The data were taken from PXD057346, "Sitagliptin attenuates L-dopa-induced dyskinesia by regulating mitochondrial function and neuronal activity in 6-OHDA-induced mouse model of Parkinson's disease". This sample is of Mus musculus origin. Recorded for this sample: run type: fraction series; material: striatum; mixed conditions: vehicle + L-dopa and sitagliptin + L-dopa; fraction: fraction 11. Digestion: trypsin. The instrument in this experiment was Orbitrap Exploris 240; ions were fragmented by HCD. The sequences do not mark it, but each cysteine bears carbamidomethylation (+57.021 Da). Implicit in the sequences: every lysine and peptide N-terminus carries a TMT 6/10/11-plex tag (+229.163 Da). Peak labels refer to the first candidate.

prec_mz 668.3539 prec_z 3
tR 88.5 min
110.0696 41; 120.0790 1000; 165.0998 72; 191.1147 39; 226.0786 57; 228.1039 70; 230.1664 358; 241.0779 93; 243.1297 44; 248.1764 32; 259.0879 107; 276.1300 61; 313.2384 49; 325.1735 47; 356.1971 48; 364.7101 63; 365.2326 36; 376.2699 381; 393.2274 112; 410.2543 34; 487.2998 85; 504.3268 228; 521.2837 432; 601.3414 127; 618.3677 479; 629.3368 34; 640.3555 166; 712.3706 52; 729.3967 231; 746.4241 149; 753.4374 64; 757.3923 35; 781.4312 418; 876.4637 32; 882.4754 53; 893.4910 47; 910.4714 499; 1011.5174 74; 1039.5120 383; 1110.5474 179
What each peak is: 376.2699: y1 +K, 504.3268: y2 +Q, 618.3677: y3 +N, 746.4241: y4 +Q, 893.4910: y5 +F, 393.2274: b1 +Y, 521.2837: b2 +Q, 781.4312: b4 +FI, 910.4714: b5 +E, 1039.5120: b6 +E, 1110.5474: b7 +A, 487.2998: y2-NH3, 601.3414: y3-NH3, 729.3967: y4-NH3, 876.4637: y5-NH3, 365.2326: a1, 640.3555: a3, 753.4374: a4, 882.4754: a5, 1011.5174: a6, 241.0779: EE-H2O internal, 243.1297: IE internal, 259.0879: EE internal, 276.1300: QF internal, 120.0790: Imm-F, 230.1664: whole tag
Possible identities:
- YQFIEEAFQNQK - tentative, 45%
- YQFLEEAFQNQK - tentative, 45%
Observed mass: 2002.040 Da